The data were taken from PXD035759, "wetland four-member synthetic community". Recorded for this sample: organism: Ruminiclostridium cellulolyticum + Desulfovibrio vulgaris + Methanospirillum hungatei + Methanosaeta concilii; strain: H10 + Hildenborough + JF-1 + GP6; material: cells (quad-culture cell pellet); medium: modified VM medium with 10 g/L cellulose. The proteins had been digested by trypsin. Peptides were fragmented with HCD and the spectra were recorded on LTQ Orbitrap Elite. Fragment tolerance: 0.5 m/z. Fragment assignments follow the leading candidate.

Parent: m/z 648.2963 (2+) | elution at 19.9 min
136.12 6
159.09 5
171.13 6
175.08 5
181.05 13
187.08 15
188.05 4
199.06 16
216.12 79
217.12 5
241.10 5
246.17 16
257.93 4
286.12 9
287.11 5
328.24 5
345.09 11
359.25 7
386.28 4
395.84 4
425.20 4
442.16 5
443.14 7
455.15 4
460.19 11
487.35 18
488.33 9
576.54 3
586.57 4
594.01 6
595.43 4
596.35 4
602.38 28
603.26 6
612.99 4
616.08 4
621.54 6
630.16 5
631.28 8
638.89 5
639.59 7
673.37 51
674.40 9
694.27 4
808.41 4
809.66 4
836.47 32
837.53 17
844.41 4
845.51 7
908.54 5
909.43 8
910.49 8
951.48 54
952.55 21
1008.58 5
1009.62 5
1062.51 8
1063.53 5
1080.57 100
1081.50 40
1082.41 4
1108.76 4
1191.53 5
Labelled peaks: 175.08 is y1 +R, 246.17 is y2 +A, 359.25 is y3 +I, 487.35 is y4 +Q, 602.38 is y5 +D, 673.37 is y6 +A, 836.47 is y7 +Y, 951.48 is y8 +D, 1080.57 is y9 +E, 216.12 is b2 +SQ, 345.09 is b3 +E, 460.19 is b4 +D, 694.27 is b6 +YA, 1062.51 is y9-18, 1191.53 is y10-17, 199.06 is b2-17, 442.16 is b4-18, 443.14 is b4-17, 136.12 is imm Y, 603.26 is y5 iso1, 674.40 is y6 iso1, 837.53 is y7 iso1, 952.55 is y8 iso1, 1081.50 is y9 iso1
Best match: SQEDYADQIAR (confidence 99%)
Chemical formula: C53H82N16O22
Intensity explained: 71%
Bonds covered: 9 of 10
Protein: Lipoprotein, putative (MCON_3162, F4BTS0)
Organism: Methanothrix soehngenii